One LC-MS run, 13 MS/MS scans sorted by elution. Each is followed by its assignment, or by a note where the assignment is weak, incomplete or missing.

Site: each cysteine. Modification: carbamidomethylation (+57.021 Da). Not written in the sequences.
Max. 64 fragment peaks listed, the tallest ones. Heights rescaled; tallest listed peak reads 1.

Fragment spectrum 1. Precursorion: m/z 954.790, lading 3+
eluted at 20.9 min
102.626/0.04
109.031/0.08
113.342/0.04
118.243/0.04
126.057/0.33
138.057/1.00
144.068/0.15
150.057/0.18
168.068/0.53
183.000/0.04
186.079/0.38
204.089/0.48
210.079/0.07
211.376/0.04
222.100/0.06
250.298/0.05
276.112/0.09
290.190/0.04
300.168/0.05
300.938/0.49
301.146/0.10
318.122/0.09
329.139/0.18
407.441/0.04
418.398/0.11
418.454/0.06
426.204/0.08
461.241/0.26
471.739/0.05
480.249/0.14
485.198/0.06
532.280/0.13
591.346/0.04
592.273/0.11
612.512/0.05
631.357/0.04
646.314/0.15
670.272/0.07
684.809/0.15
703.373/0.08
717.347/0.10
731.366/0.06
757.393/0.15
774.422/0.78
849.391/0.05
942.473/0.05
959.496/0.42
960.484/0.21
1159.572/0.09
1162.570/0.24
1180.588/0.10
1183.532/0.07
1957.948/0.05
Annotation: no ion series assigned
Match: unassigned

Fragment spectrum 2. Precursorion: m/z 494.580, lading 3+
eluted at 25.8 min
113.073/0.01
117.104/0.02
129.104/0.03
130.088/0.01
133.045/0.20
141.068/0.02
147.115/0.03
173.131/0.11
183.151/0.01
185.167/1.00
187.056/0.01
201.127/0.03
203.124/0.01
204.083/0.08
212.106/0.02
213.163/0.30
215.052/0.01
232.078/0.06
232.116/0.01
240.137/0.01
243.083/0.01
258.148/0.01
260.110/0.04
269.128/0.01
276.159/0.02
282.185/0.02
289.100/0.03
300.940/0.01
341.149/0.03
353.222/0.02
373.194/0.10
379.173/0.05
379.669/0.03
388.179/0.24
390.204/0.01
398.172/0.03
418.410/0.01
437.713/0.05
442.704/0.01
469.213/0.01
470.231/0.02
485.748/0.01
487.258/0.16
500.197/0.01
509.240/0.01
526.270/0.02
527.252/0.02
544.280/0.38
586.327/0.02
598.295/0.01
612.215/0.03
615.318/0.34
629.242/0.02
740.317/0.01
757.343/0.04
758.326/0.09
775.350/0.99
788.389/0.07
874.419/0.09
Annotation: no ion series assigned
Match: unidentified

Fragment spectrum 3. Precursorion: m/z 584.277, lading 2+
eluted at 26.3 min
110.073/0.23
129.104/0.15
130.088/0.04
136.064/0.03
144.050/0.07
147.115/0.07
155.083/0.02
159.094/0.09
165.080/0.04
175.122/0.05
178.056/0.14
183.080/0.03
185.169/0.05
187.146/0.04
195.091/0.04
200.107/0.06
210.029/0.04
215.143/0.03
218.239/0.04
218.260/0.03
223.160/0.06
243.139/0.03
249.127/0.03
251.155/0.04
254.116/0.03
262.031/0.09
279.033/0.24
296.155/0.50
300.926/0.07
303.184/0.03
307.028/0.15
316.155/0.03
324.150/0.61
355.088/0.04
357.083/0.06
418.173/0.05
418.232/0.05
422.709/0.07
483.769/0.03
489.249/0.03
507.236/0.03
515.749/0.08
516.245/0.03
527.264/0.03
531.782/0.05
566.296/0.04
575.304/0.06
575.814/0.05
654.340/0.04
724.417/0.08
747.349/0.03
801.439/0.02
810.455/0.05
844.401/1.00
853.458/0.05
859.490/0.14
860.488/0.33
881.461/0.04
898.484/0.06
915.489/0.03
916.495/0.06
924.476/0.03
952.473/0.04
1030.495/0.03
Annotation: 110.073: imm(H), 155.083: PG internal, 159.094: imm(W), 175.122: y1, 296.155: a2, 303.184: y3, 324.150: b2, 422.709: y10++, 489.249: y5, 507.236: y11-NH3++, 515.749: y11++, 747.349: y9, 844.401: y10, 1030.495: y11
Match: HWPGGGSGEAGR, probability 65%

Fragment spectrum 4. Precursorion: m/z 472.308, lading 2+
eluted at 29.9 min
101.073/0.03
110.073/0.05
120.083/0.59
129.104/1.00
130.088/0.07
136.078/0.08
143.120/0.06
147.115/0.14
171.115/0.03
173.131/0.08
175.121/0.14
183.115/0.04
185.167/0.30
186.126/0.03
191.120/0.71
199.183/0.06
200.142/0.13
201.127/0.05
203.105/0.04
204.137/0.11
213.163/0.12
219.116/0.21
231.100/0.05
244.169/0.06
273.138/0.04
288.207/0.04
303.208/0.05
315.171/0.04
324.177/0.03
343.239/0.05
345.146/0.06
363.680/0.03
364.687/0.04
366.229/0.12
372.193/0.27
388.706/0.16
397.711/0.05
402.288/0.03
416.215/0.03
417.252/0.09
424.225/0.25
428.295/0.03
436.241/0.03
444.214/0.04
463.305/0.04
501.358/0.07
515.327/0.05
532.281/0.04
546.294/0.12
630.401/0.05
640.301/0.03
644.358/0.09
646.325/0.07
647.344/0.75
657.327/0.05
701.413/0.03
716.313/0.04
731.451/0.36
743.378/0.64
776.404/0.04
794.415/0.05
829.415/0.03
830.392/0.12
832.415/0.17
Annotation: 175.121: y1, 185.167: a2, 213.163: b2, 366.229: y6++, 402.288: y3, 463.305: p-H2O++, 501.358: y4, 630.401: y5, 731.451: y6
Match: LVTEVVKR, probability 80%

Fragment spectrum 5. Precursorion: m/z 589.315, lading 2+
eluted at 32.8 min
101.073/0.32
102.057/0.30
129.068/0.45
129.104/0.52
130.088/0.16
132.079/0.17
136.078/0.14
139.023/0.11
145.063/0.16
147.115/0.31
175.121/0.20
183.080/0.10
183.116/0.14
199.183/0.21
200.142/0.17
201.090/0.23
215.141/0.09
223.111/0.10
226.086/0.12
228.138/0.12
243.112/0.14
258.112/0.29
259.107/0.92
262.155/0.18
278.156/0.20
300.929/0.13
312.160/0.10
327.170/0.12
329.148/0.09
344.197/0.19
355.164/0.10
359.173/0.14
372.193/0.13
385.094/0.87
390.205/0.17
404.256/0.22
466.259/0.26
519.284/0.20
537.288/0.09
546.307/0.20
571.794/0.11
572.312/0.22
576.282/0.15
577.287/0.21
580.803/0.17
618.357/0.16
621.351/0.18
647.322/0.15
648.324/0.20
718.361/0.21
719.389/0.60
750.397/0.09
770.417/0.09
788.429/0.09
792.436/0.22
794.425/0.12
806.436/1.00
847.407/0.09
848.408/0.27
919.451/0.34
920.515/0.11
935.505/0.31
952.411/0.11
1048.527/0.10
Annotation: 101.073: imm(Q), 102.057: imm(E), 129.104: y1-H2O, 130.088: y1-NH3, 147.115: y1, 226.086: b2-NH3, 243.112: b2, 278.156: y2, 580.803: p-NH3++, 621.351: y5, 750.397: y6
Match: NQGKEPFVMK, probability 90%
Probable second peptide in the scan: GAEAEAAWNEK, charge 2, m/z 588.28; its peaks: 129.068: b2, 258.112: b3, 329.148: b4, 390.205: y3, 576.282: y4, 647.322: y5, 718.361: y6, 847.407: y7

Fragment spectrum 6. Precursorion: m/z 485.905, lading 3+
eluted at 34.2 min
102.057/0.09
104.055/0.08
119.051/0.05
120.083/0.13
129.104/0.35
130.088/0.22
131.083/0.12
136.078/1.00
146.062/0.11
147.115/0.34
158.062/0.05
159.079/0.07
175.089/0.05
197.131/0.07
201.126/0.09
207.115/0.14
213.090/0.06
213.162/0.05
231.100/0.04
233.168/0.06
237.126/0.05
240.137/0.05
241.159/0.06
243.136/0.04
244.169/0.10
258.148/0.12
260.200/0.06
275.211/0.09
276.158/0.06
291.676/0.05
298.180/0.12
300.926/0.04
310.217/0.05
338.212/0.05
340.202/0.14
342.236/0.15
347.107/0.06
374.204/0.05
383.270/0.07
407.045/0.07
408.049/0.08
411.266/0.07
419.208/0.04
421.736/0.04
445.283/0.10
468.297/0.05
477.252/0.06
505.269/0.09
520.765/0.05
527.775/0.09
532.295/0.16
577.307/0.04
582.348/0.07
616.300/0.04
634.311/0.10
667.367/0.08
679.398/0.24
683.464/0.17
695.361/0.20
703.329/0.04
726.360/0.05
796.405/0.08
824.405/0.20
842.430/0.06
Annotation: no ion series assigned
Match: not identified

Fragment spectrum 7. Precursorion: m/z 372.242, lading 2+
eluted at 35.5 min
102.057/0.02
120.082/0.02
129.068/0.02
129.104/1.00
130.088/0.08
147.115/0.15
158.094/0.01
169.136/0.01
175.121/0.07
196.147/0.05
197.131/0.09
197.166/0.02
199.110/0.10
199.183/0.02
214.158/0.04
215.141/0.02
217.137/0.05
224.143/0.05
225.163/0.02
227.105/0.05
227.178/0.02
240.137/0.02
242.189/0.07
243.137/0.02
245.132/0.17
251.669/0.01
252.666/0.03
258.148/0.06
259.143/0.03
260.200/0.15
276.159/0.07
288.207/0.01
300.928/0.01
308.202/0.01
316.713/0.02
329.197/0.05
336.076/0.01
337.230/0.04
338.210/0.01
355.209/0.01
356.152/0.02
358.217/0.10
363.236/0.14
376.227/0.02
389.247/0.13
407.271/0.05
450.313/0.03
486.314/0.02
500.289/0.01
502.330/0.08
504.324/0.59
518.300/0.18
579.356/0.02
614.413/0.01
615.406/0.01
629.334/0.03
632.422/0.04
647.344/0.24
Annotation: 102.057: a1, 130.088: y1-NH3, 147.115: y1, 215.141: a2, 243.137: b2, 260.200: y2, 363.236: p-H2O++, 579.356: b6-H2O, 614.413: y6
Match: ELAGIIK, probability 35%

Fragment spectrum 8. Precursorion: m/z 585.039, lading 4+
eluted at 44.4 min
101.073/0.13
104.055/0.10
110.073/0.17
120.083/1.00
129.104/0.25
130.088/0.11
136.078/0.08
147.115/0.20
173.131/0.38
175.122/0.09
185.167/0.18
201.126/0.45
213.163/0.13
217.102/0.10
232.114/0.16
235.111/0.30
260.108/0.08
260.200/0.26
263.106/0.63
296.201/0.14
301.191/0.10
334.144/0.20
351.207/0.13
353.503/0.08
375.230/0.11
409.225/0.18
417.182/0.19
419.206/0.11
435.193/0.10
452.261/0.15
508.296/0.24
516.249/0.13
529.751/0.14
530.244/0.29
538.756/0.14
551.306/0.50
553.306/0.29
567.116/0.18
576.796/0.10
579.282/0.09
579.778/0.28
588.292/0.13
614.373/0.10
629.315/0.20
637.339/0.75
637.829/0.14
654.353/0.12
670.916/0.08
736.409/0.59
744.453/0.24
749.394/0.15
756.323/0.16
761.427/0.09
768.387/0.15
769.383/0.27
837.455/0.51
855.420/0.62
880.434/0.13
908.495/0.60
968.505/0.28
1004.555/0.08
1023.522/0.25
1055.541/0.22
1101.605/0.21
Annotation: 101.073: a1, 104.055: imm(M), 110.073: imm(H), 120.083: imm(F), 129.104: y1-H2O, 130.088: y1-NH3, 136.078: imm(Y), 147.115: y1, 351.207: y3, 419.206: b4-NH3, 452.261: y4, 529.751: b9-H2O++, 530.244: b9-NH3++, 538.756: b9++, 553.306: y5, 579.282: b10-H2O++, 579.778: b10-NH3++, 588.292: b10++, 629.315: b11-NH3++, 637.829: b11++, 654.353: y6, 769.383: y7
Match: QGIHPDYHQVVFM[Oxidation]DTTTGFK, probability 90%
Probable second peptide in the scan: FDATVEVAYR, charge 2, m/z 585.80; its peaks: 175.122: y1, 263.106: b2, 334.144: b3, 409.225: y3, 435.193: b4, 508.296: y4, 637.339: y5, 736.409: y6, 837.455: y7, 908.495: y8, 1023.522: y9

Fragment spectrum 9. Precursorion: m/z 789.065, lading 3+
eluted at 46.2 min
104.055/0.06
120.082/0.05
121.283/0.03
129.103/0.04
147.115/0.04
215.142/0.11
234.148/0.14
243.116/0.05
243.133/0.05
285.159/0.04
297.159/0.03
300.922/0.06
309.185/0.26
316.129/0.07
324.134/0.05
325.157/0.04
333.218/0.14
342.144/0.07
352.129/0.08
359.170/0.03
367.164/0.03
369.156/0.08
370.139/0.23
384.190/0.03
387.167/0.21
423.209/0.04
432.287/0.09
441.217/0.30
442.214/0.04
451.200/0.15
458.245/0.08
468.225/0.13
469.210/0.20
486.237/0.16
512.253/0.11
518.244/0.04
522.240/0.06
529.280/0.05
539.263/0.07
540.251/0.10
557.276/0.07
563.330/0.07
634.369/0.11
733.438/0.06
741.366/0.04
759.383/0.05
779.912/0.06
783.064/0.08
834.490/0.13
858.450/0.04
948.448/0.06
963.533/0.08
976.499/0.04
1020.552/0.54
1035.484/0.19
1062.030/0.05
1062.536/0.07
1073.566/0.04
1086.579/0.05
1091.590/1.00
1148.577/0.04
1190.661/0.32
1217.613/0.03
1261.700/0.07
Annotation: 104.055: imm(M), 215.142: a2, 243.133: b2, 518.244: y9++, 783.064: p-H2O+++, 948.448: y8, 1035.484: y9, 1062.030: y19++, 1062.536: y19++ iso1, 1086.579: b10, 1148.577: y10, 1217.613: b11
Match: EIGTDKVTLEMLSDDTENAKR, probability 90%
Probable second peptide in the scan: GSGNAVAGETVAMVVSK, charge 2, m/z 788.91; its peaks: 147.115: y1, 234.148: y2, 316.129: b4, 333.218: y3, 387.167: b5, 432.287: y4, 486.237: b6, 557.276: b7, 563.330: y5, 634.369: y6, 733.438: y7, 834.490: y8, 963.533: y9, 1020.552: y10, 1091.590: y11, 1190.661: y12, 1261.700: y13

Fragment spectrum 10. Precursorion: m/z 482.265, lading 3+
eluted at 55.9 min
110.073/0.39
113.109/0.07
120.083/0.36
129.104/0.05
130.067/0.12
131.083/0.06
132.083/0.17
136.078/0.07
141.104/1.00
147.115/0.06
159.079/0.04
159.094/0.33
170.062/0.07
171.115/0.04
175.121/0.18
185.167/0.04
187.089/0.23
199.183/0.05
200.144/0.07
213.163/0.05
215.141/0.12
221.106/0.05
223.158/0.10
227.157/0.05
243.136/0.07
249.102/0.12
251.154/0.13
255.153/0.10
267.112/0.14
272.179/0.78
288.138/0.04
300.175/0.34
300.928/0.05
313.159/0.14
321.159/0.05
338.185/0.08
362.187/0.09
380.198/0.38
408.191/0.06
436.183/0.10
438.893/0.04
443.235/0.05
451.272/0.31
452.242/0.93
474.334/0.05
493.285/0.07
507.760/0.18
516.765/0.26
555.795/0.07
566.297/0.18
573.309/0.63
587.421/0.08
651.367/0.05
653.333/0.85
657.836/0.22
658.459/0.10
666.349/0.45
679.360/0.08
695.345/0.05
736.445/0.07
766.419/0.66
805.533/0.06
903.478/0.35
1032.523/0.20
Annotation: no ion series assigned
Match: unassigned

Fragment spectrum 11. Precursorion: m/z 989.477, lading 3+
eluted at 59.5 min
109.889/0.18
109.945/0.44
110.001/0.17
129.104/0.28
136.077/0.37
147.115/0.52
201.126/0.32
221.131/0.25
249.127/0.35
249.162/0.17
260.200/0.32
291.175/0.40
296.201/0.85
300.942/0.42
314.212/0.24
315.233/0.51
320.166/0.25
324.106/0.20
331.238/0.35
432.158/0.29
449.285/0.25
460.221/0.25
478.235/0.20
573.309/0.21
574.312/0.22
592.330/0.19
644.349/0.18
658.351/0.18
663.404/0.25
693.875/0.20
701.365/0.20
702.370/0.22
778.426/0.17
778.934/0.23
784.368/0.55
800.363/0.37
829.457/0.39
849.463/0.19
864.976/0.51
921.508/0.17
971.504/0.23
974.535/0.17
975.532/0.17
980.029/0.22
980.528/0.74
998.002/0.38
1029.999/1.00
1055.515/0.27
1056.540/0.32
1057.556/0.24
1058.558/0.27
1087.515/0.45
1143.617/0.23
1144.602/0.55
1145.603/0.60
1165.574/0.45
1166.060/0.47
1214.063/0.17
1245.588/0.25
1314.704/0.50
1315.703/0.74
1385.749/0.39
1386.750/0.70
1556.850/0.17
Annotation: 129.104: y1-H2O, 136.077: imm(Y), 147.115: y1, 201.126: b2, 296.201: b3-H2O, 314.212: b3, 800.363: y6, 998.002: y18-CH4SO++, 1029.999: y18++, 1055.515: y19-CH4SO++, 1087.515: y19++, 1245.588: y22++
Match: ISLYCGVDPTGDSMHIGHLIPFM[Oxidation]MMK, probability 15% or ISLYCGVDPTGDSM[Oxidation]HIGHLIPFMMMK, probability 15% or ISLYCGVDPTGDSMHIGHLIPFMM[Oxidation]MK, probability 15% or ISLYCGVDPTGDSMHIGHLIPFMMM[Oxidation]K, probability 10%
Localization is not certain.

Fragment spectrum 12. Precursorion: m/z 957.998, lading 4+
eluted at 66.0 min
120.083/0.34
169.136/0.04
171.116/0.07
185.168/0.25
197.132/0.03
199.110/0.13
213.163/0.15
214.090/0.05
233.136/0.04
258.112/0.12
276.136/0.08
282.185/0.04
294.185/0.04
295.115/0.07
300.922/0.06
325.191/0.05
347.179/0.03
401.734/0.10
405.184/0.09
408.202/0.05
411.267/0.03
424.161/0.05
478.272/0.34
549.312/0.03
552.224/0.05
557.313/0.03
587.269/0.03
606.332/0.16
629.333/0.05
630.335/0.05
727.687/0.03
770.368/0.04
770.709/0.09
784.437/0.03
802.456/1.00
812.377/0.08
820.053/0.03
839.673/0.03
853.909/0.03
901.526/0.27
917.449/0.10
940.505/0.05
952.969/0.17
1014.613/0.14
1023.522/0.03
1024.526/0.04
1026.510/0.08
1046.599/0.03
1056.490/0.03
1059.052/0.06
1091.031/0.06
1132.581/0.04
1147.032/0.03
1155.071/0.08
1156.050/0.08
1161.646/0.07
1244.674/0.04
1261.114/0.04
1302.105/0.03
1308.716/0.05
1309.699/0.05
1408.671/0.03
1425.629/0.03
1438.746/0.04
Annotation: 120.083: imm(F), 169.136: VP-CO internal, 171.116: PT-CO internal, 185.168: a2, 197.132: VP internal, 199.110: PT internal, 213.163: b2, 258.112: QE internal, 276.136: FQ internal, 282.185: API internal, 294.185: y2, 295.115: FM[Oxidation] internal, 325.191: PVGA internal, 347.179: AFQ internal, 401.734: y8++, 405.184: FQE internal, 408.202: FM[Oxidation]I internal, 411.267: b4, 424.161: EFM[Oxidation] internal, 478.272: y4, 549.312: y5, 552.224: QEFM[Oxidation] internal, 557.313: PIAFQ internal, 606.332: y6, 784.437: y8-H2O, 802.456: y8, 901.526: y9, 940.505: y17-NH3++, 1014.613: y10, 1023.522: b20++, 1059.052: b21++, 1132.581: b22++, 1161.646: y11, 1308.716: y12
Match: VLPTPMMNIINGGSHSDAPIAFQEFM[Oxidation]IVPVGAPSFK, probability 90%

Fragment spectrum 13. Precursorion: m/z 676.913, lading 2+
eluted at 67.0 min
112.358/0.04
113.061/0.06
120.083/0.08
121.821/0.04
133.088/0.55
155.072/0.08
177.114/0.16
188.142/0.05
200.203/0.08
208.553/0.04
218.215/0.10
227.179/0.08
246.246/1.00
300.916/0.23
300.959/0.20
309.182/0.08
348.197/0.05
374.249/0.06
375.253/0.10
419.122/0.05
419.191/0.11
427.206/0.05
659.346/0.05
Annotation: no ion series assigned
Match: no peptide assigned

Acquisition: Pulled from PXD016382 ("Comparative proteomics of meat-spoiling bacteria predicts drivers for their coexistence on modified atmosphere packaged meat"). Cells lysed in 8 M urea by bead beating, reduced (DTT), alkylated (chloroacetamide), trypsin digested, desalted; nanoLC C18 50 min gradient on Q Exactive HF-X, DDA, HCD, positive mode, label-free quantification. Experimental condition: material: bacterial cells; medium: meat simulation medium; time: exponential growth phase. Proteolysis: trypsin. Instrument: Q Exactive HF-X, HCD.